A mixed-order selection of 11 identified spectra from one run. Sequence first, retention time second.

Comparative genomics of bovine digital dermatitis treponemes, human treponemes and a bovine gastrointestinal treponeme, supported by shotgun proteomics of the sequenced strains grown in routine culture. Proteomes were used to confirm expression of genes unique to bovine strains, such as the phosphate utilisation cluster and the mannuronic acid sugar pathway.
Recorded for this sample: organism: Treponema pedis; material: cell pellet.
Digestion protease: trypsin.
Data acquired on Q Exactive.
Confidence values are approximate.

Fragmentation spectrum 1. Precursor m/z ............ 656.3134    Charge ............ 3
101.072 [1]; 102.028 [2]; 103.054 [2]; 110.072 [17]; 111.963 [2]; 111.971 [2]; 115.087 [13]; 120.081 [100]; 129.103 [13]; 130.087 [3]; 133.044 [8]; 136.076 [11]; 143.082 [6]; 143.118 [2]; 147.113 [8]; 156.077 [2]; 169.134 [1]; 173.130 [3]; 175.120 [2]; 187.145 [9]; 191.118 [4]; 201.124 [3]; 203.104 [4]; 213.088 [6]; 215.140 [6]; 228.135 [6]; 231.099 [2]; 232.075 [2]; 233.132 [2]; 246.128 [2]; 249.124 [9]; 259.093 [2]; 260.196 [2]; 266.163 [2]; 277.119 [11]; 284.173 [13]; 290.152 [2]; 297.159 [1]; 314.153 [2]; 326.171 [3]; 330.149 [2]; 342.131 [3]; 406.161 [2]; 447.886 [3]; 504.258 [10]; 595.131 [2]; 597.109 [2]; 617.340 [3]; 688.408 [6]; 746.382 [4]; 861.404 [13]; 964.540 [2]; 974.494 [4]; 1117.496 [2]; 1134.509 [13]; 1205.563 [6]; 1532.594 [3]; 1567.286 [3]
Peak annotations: 147.11 is y1, 284.17 is y2, 504.26 is y4, 617.34 is y5, 746.38 is y6, 861.40 is y7, 974.49 is y8, 1134.51 is y9, 1205.56 is y10, 143.08 is b2, 290.15 is b3, 129.10 is y1-18, 130.09 is y1-17, 266.16 is y2-18, 1117.50 is y9-17, 115.09 is a2, 187.15 is internal TL-28, 203.10 is internal ET-28, 213.09 is internal ET-18, 215.14 is internal TL, 231.10 is internal ET, 232.08 is internal AC(+57.02), 249.12 is internal FE-28, 259.09 is internal EE, 277.12 is internal FE, 406.16 is internal FEE, 110.07 is immonium H, 120.08 is immonium F, 133.04 is immonium C(cam), 136.08 is immonium Y
ID: AAFEETLAC(+57.02)IDEIGYHK - 0.99
Eluted at 54.7 min

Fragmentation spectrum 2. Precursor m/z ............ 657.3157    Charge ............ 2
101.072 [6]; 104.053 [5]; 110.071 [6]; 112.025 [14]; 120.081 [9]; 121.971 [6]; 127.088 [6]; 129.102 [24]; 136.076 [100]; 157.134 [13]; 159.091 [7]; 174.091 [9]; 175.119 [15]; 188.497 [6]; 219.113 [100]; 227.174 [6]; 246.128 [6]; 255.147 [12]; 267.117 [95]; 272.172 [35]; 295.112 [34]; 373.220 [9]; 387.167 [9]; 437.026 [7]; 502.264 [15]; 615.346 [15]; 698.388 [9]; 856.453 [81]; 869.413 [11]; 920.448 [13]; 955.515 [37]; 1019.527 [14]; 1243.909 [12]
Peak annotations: 175.12 is y1, 272.17 is y2, 373.22 is y3, 502.26 is y4, 615.35 is y5, 920.45 is y8, 1019.53 is y9, 295.11 is b2, 255.15 is y2-17, 698.39 is y6-64, 856.45 is y8-64, 267.12 is a2, 104.05 is immonium M, 136.08 is immonium Y
ID: YMVGTM(+15.99)IETPR - 0.99
Eluted at 38.7 min

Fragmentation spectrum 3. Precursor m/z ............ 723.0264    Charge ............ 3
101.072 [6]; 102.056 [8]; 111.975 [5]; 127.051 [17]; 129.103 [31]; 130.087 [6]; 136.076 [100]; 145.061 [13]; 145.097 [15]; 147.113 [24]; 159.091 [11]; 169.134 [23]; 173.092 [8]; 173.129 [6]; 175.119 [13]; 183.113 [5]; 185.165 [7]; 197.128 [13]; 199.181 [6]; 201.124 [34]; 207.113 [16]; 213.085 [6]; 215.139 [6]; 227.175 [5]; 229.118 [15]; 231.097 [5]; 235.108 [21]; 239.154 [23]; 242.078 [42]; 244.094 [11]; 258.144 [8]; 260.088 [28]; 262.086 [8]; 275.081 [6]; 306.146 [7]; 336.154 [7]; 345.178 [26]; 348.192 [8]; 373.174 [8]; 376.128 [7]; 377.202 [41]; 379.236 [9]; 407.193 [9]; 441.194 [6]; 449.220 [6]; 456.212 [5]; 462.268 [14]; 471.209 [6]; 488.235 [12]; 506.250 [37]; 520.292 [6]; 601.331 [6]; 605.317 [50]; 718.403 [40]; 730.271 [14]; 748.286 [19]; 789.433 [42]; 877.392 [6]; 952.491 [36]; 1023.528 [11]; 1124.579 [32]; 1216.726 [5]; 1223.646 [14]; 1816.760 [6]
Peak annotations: 147.11 is y1, 377.20 is y3, 506.25 is y4, 605.32 is y5, 718.40 is y6, 789.43 is y7, 952.49 is y8, 1023.53 is y9, 1124.58 is y10, 1223.65 is y11, 145.06 is b2, 260.09 is b3, 373.17 is b4, 748.29 is b7, 129.10 is y1-18, 130.09 is y1-17, 258.14 is y2-18, 488.24 is y4-18, 127.05 is b2-18, 242.08 is b3-18, 456.21 is b5-18, 730.27 is b7-18, 345.18 is a4, 145.10 is internal TA-28, 169.13 is internal PV-28, 173.09 is internal TA, 173.13 is internal VT-28, 183.11 is internal VT-18, 197.13 is internal PV, 201.12 is internal VT, 207.11 is internal AY-28, 213.09 is internal ET-18, 215.14 is internal IT, 229.12 is internal DI, 231.10 is internal ET, 235.11 is internal AY, 262.09 is internal TC(+57.02), 275.08 is internal C(+57.02)N, 306.15 is internal AYA, 336.15 is internal TAY, 348.19 is internal YAI, 376.13 is internal TC(+57.02)N, 407.19 is internal TAYA, 102.06 is immonium E, 136.08 is immonium Y
ID: GSDITC(+57.02)NPVVTAYAIVETEK - 0.99
Eluted at 63.3 min

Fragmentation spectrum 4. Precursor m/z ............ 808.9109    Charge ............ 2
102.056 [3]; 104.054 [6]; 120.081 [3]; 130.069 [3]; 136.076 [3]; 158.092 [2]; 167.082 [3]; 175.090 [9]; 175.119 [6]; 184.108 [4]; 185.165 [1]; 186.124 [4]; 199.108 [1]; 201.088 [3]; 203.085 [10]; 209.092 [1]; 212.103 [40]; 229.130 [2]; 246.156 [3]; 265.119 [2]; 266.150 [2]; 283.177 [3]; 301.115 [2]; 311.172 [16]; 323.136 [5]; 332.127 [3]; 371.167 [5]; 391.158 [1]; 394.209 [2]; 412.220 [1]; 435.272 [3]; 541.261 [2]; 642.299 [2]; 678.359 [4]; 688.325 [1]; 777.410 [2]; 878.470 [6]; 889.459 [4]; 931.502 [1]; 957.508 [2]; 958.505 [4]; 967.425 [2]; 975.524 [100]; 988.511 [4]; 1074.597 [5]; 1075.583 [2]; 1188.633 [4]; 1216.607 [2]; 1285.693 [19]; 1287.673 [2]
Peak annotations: 175.12 is y1, 435.27 is y3, 678.36 is y5, 878.47 is y7, 975.52 is y8, 1074.60 is y9, 1188.63 is y10, 1285.69 is y11, 203.09 is b2, 332.13 is b3, 642.30 is b6, 158.09 is y1-17, 958.51 is y8-17, 175.09 is a2, 184.11 is internal PN-28, 199.11 is internal PT, 201.09 is internal AE, 212.10 is internal PN, 311.17 is internal PNV, 412.22 is internal NVPT, 541.26 is internal PTVNE, 102.06 is immonium E, 104.05 is immonium M, 120.08 is immonium F
ID: MAEPNVPTVNEFLR - 0.99
Eluted at 55.2 min

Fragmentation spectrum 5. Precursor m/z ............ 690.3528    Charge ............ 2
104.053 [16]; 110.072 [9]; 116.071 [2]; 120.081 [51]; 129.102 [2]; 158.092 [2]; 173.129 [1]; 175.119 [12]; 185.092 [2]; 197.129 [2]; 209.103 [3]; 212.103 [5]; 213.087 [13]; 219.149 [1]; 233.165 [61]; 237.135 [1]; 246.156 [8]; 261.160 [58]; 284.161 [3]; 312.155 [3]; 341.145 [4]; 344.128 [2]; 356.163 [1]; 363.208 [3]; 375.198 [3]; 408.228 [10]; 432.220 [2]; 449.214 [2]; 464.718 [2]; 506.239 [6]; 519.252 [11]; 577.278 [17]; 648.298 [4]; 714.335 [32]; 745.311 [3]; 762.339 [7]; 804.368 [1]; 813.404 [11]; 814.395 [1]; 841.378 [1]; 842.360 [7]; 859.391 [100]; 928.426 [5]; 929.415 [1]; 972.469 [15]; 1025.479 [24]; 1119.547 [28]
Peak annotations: 175.12 is y1, 246.16 is y2, 375.20 is y3, 432.22 is y4, 519.25 is y5, 648.30 is y6, 762.34 is y7, 859.39 is y8, 972.47 is y9, 1119.55 is y10, 261.16 is b2, 408.23 is b3, 158.09 is y1-17, 745.31 is y7-17, 841.38 is y8-18, 842.36 is y8-17, 233.17 is a2, 212.10 is internal PN, 341.15 is internal PNE, 120.08 is immonium F
ID: FIFLPNESGEAR - 0.99
Eluted at 50.4 min

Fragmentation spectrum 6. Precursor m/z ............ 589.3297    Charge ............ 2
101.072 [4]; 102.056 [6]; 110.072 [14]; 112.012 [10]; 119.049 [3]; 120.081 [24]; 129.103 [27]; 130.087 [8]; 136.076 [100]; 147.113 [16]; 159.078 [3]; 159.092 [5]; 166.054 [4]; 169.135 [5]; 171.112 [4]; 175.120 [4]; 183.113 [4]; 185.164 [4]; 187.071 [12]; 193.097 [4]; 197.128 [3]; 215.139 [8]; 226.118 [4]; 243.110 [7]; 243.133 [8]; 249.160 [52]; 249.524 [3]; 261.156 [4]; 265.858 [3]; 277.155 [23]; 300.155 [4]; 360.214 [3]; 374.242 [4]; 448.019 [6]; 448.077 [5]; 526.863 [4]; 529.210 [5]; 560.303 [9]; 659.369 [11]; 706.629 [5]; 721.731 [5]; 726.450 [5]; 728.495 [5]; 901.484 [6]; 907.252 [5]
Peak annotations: 147.11 is y1, 261.16 is y2, 374.24 is y3, 560.30 is y5, 659.37 is y6, 277.16 is b2, 129.10 is y1-18, 130.09 is y1-17, 249.16 is a2, 187.07 is internal GE, 215.14 is internal LE-28, 243.13 is internal LE, 300.16 is internal GEL, 102.06 is immonium E, 136.08 is immonium Y
ID: LYLEVGELNK - 0.99
Eluted at 46.3 min

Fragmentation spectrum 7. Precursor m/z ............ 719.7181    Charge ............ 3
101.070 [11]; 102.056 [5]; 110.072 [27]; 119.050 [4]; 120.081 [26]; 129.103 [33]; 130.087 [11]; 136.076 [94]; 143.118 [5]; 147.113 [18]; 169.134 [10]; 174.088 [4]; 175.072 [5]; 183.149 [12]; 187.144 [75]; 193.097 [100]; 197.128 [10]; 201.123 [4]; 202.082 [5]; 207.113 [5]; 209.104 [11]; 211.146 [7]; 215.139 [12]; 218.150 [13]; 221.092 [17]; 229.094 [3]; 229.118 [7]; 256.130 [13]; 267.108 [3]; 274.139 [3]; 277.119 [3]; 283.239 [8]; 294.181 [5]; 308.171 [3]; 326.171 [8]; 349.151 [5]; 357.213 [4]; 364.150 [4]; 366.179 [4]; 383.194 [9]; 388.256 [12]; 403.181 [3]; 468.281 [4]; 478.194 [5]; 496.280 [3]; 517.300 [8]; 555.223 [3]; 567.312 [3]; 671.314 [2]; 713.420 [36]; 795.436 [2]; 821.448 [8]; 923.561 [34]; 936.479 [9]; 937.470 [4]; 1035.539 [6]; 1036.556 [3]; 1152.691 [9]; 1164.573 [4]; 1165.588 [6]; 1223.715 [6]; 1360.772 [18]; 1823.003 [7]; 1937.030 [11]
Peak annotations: 147.11 is y1, 218.15 is y2, 388.26 is y4, 517.30 is y5, 713.42 is y7, 357.21 is y7(2+), 923.56 is y9, 1152.69 is y11, 1223.72 is y12, 1360.77 is y13, 1823.00 is y17, 1937.03 is y18, 221.09 is b2, 129.10 is y1-18, 130.09 is y1-17, 201.12 is y2-17, 193.10 is a2, 169.13 is internal PV-28, 174.09 is internal NS-28, 183.15 is internal PL-28, 197.13 is internal PV, 202.08 is internal NS, 209.10 is internal HA, 211.15 is internal PL, 229.12 is internal EV, 277.12 is internal FE, 308.17 is internal VHA, 326.17 is internal PVE, 349.15 is internal NSF, 364.15 is internal SFE, 366.18 is internal EVH, 383.19 is internal PVEG, 478.19 is internal NSFE, 567.31 is internal PVEGIA, 102.06 is immonium E, 110.07 is immonium H, 120.08 is immonium F, 136.08 is immonium Y
ID: GYNSFEVHATKPLPVEGIAK - 0.99
Eluted at 43.5 min

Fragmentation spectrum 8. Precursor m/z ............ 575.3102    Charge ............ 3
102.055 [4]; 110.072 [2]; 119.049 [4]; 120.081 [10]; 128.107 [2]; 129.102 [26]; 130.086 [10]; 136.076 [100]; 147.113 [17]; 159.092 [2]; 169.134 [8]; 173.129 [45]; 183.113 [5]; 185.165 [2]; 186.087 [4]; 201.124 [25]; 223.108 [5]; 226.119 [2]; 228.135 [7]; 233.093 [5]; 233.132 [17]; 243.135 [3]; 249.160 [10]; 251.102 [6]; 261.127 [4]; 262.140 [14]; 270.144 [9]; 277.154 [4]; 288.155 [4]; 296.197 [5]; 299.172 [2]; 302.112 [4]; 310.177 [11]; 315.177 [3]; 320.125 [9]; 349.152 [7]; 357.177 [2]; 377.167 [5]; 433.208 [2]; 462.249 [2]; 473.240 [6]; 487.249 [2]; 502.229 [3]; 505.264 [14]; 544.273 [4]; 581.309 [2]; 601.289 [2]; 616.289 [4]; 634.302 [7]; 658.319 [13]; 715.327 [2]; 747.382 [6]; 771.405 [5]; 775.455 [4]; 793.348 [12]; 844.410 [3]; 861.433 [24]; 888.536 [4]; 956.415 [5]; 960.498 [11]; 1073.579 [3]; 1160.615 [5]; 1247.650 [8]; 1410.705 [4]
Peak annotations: 147.11 is y1, 262.14 is y2, 377.17 is y3, 505.26 is y4, 634.30 is y5, 747.38 is y6, 861.43 is y7, 960.50 is y8, 1073.58 is y9, 1160.62 is y10, 1247.65 is y11, 1410.71 is y12, 201.12 is b2, 129.10 is y1-18, 130.09 is y1-17, 487.25 is y4-18, 616.29 is y5-18, 844.41 is y7-17, 183.11 is b2-18, 296.20 is b3-18, 173.13 is a2, 223.11 is internal YS-28, 228.14 is internal NL, 233.09 is internal YS-18, 243.14 is internal LE, 249.16 is internal IY-28, 251.10 is internal YS, 270.14 is internal SSL-18, 277.15 is internal IY, 288.16 is internal SSL, 357.18 is internal NLE, 102.06 is immonium E, 136.08 is immonium Y
ID: ISIYSSLVNLEKDDK - 0.99
Apparently also in the isolation window: KFWSEDYINAYYK, 3+, precursor 576.28. Ions: 310.18 is y2, 462.25 is b3, 473.24 is y3, 544.27 is y4, 658.32 is y5, 771.41 is y6, 793.35 is b6, 956.42 is b7
Eluted at 51.3 min

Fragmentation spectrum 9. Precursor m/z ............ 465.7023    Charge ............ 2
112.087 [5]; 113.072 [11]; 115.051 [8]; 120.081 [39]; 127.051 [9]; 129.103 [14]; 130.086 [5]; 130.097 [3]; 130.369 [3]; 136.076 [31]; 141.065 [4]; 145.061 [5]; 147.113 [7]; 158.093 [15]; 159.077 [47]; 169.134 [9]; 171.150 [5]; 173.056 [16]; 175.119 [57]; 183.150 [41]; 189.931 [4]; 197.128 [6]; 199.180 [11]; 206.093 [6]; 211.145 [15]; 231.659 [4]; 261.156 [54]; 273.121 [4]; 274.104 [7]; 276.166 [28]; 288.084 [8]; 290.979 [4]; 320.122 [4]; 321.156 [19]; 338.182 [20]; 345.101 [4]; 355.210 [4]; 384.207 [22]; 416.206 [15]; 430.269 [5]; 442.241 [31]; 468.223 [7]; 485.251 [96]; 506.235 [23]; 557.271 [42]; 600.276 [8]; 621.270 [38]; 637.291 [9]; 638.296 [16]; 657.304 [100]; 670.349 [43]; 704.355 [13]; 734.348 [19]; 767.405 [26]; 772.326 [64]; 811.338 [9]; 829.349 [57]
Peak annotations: 175.12 is y1, 338.18 is y2, 485.25 is y3, 600.28 is y4, 657.30 is y5, 772.33 is y6, 829.35 is y7, 159.08 is b2, 274.10 is b3, 158.09 is y1-17, 321.16 is y2-17, 468.22 is y3-17, 811.34 is y7-18, 141.07 is b2-18, 145.06 is internal GD-28, 173.06 is internal GD, 288.08 is internal DGD, 320.12 is internal GDF, 112.09 is immonium R-17, 120.08 is immonium F, 136.08 is immonium Y
ID: TGDGDFYR - 0.99
Eluted at 25.6 min

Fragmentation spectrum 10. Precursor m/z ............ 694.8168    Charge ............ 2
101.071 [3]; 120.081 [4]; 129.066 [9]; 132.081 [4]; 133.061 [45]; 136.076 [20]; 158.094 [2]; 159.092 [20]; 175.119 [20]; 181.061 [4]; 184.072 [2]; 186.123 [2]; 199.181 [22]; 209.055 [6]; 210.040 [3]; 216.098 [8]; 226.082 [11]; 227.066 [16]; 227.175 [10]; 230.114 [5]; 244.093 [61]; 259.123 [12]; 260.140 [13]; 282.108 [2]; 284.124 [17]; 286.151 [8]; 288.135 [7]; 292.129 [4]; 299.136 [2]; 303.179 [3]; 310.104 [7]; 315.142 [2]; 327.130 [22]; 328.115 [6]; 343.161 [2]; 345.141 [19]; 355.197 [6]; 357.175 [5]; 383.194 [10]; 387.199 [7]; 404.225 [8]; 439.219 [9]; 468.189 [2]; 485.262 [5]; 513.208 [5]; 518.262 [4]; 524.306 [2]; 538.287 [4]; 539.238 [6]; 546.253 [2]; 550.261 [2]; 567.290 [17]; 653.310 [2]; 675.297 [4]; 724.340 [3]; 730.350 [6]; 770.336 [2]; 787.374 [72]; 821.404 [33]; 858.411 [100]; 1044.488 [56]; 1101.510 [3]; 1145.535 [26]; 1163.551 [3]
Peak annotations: 175.12 is y1, 303.18 is y2, 404.23 is y3, 567.29 is y4, 730.35 is y5, 787.37 is y6, 858.41 is y7, 1044.49 is y8, 1145.54 is y9, 244.09 is b2, 345.14 is b3, 158.09 is y1-17, 286.15 is y2-17, 387.20 is y3-17, 550.26 is y4-17, 226.08 is b2-18, 227.07 is b2-17, 327.13 is b3-18, 328.12 is b3-17, 513.21 is b4-18, 216.10 is a2, 129.07 is internal AG, 230.11 is internal QT, 260.14 is internal TW-28, 288.14 is internal TW, 292.13 is internal AGY, 101.07 is immonium Q, 136.08 is immonium Y, 159.09 is immonium W
ID: DQTWAGYYTQR - 0.99
Apparently also in the isolation window: ILENVPADVYEK, 2+, precursor 695.37. Ions: 227.18 is b2, 439.22 is y3, 538.29 is y4, 653.31 is y5, 821.40 is y7, 1163.55 is y10
Eluted at 42.2 min

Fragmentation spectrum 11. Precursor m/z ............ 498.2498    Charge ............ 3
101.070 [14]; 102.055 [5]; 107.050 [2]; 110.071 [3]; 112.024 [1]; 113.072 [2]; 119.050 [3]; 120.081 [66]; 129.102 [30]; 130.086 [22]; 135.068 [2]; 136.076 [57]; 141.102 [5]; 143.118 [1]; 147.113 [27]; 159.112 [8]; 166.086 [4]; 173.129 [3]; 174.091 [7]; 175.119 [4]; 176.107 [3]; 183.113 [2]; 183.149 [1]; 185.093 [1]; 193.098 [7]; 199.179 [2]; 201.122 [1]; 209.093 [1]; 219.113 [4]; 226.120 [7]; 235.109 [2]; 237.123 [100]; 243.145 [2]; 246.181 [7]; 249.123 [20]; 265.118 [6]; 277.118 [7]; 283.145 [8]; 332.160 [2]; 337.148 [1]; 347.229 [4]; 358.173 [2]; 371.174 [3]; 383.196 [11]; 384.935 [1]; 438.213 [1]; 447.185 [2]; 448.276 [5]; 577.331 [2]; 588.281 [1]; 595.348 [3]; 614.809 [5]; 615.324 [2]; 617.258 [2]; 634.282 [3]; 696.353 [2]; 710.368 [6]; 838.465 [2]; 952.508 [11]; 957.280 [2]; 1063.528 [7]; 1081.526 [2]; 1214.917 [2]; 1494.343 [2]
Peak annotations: 147.11 is y1, 246.18 is y2, 347.23 is y3, 448.28 is y4, 595.35 is y5, 710.37 is y6, 838.47 is y7, 952.51 is y8, 614.81 is y10(2+), 265.12 is b2, 129.10 is y1-18, 130.09 is y1-17, 577.33 is y5-18, 237.12 is a2, 173.13 is internal TV-28, 183.11 is internal TV-18, 201.12 is internal TV, 243.15 is internal NK, 249.12 is internal FT, 277.12 is internal FE, 358.17 is internal NKD, 102.06 is immonium E, 120.08 is immonium F, 136.08 is immonium Y
ID: TYFENKDFTTVK - 0.99
Eluted at 35.5 min